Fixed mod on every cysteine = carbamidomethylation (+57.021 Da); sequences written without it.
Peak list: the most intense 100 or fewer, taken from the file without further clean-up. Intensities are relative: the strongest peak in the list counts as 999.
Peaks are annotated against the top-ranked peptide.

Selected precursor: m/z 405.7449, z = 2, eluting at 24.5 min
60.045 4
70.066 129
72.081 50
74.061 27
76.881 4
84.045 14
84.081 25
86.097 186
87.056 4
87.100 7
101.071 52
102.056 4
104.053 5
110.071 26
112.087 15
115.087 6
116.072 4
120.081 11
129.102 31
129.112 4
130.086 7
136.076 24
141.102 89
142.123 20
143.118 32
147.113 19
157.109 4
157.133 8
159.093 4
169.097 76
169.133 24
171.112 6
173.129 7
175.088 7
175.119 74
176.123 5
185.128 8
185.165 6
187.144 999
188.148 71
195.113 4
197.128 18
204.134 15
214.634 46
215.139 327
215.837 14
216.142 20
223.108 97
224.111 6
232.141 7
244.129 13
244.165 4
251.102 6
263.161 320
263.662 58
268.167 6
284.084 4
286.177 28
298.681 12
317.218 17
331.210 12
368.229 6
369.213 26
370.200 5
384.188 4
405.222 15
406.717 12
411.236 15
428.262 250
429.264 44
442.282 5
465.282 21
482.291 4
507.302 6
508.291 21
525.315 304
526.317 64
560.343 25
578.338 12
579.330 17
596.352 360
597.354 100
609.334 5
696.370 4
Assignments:
- y1 +R, 175.119
- y2 +G, 232.141
- y3 +V, 331.210
- y4 +P, 428.262
- y4^2, 214.634
- y5 +P, 525.315
- y5^2, 263.161
- y6 +A, 596.352
- y6^2, 298.681
- b2 +TI, 215.139
- b3 +A, 286.177
- y1-H2O, 157.109
- y4-NH3, 411.236
- y5-NH3, 508.291
- y6-NH3, 579.330
- b2-H2O, 197.128
- b3-H2O, 268.167
- a1, 74.061
- a2, 187.144
- internal-AP-CO, 141.102
- internal-IA-CO, 157.133
- internal-AP, 169.097
- internal-IA, 185.128
- internal-PP, 195.113
- imm(P), 70.066
- imm(V), 72.081
- imm(L/I), 86.097
- imm(R-NH3), 112.087
- imm(R), 129.112
- imm(L/I) M+1, 87.100
- y1 M+1, 176.123
- a2 M+1, 188.148
- b2 M+1, 216.142
- y5^2 M+1, 263.662
- y4 M+1, 429.264
- y5 M+1, 526.317
- y6 M+1, 597.354
Peptide candidates: {"TIAPPVGR": 0.99}
PTMs: none; Chemical formula: C36H63N11O10; Calculated monoisotopic mass: 809.4759 Da; Precursor mass error: -0.9 ppm; Bonds covered: 6 of 7; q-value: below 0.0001; Species: Frankia alni; Precursor neutral mass: 809.475 Da; Residues whose order the peaks leave open: T1-I2

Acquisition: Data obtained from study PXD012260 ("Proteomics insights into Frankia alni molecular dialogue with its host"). Origin (species): Frankia alni ACN14a. Sample conditions: strain: ACN14a. The peptides result from digestion with trypsin. MS instrument: Q Exactive.